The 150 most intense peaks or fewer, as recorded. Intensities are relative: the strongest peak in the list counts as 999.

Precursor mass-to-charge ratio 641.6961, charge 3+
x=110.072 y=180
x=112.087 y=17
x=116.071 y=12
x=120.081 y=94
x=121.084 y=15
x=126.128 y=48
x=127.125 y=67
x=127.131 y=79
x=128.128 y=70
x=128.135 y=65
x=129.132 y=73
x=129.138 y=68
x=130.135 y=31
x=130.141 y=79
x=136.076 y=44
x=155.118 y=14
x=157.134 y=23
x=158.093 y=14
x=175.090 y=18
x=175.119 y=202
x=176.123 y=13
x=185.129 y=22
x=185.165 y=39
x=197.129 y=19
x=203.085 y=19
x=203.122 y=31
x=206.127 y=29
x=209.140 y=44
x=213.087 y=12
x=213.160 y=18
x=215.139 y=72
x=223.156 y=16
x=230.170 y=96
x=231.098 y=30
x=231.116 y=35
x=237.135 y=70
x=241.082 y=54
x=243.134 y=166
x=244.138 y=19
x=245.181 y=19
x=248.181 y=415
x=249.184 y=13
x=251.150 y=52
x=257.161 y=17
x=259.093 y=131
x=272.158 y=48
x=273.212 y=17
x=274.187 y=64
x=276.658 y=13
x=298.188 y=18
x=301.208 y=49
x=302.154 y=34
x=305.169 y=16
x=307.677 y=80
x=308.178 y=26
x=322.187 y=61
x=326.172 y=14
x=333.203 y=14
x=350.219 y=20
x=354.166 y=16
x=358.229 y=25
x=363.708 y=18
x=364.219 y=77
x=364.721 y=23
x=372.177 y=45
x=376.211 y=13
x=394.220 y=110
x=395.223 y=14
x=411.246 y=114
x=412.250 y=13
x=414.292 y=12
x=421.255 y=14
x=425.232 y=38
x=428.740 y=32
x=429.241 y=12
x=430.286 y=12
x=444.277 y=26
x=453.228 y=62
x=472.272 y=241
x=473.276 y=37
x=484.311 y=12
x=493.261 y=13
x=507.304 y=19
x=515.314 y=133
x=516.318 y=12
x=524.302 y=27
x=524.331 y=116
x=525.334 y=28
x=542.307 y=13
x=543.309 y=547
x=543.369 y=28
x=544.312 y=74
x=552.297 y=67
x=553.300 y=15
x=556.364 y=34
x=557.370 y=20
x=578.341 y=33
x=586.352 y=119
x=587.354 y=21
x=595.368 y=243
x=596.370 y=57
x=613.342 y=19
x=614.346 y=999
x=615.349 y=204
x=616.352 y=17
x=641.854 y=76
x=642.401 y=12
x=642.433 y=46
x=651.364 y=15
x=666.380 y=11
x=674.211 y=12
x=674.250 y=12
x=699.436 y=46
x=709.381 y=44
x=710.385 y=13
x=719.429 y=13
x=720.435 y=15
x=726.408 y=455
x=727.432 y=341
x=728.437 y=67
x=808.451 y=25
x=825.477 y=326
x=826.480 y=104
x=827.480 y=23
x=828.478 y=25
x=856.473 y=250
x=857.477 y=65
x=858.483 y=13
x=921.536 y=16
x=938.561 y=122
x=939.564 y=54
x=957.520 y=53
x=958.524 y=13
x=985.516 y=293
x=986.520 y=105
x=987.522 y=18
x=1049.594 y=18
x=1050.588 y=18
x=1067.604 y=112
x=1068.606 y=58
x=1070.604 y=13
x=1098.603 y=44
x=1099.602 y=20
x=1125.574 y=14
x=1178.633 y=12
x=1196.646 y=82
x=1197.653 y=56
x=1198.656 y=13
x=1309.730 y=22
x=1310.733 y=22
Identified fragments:
ion	m/z
y1 +R	175.119
y2 +V	274.187
y3 +H	411.246
y3²⁺	206.127
y4 +L	524.331
y5 +A	595.368
y5²⁺	298.188
y6 +M	726.408
y6²⁺	363.708
y7 +V	825.477
y8 +L	938.561
y9 +E	1067.604
y10 +E	1196.646
y11 +L	1309.730
b1 +(+229.16)-A	301.208
b2 +G	358.229
b3 +N	472.272
b4 +A	543.309
b5 +A	614.346
b6 +L	727.432
b7 +E	856.473
b8 +E	985.516
b9 +L	1098.603
y1-NH3	158.093
y2-NH3	257.161
y3-NH3	394.220
y4-NH3	507.304
y5-NH3	578.341
y6-NH3	709.381
y7-NH3	808.451
y8-NH3	921.536
y9-H2O	1049.594
y10-H2O	1178.633
a1	273.212
a3	444.277
a4	515.314
a5	586.352
a6	699.436
a7	828.478
a8	957.520
a9	1070.604
internal-AL-CO	157.134
internal-MA-CO	175.090
internal-AL	185.129
internal-LV-CO	185.165
internal-MA	203.085
internal-VM-CO	203.122
internal-HV-CO	209.140
internal-LV	213.160
internal-LE-CO	215.139
internal-LH-CO	223.156
internal-EE-CO	231.098
internal-VM	231.116
internal-HV	237.135
internal-EE-H2O	241.082
internal-LE	243.134
internal-LH	251.150
internal-EE	259.093
internal-VMA	302.154
internal-ALH	322.187
internal-LHV	350.219
internal-LEE-H2O	354.166
internal-LEE	372.177
internal-ALHV	421.255
internal-MALH	453.228
immonium H	110.072
immonium R-NH3	112.087
cleaved tag	230.170
reporter	126.128
reporter	127.125
reporter	127.131
reporter	128.128
reporter	128.135
reporter	129.132
reporter	129.138
reporter	130.135
reporter	130.141
y1 isotope	176.123
internal-LE isotope	244.138
y3-NH3 isotope	395.223
y3 isotope	412.250
b3 isotope	473.276
a4 isotope	516.318
y4 isotope	525.334
b4 isotope	544.312
a5 isotope	587.354
y5 isotope	596.370
b5 isotope	615.349
b5 2nd isotope	616.352
y6-NH3 isotope	710.385
b6 isotope	728.437
y7 isotope	826.480
y7 2nd isotope	827.480
b7 isotope	857.477
b7 2nd isotope	858.483
y8 isotope	939.564
a8 isotope	958.524
b8 isotope	986.520
b8 2nd isotope	987.522
y9 isotope	1068.606
b9 isotope	1099.602
y10 isotope	1197.653
y10 2nd isotope	1198.656
y11 isotope	1310.733
Peptide candidates:
- (+229.16)-AGNAALEELVMALHVR - confident
Mods: a TMT 6/10/11-plex tag on the N-terminus
Chemical formula: C81[13C]4H144N23[15N]O24S
Precursor mass error: +2.8 ppm
Observed mass: 1922.066 Da
Order not fixed by the main ion series: none

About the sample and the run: The biological source of the sample is Synechococcus elongatus PCC 7942 = FACHB-805. Recorded for this sample: strain: PCC 7942; method: TMT labelling, nanoLC-MS/MS Q Exactive HF-X, HCD DDA; mixed conditions: uninduced, 2 h induced, 4 h induced degron system (3 replicates each). Protease for the digest: trypsin.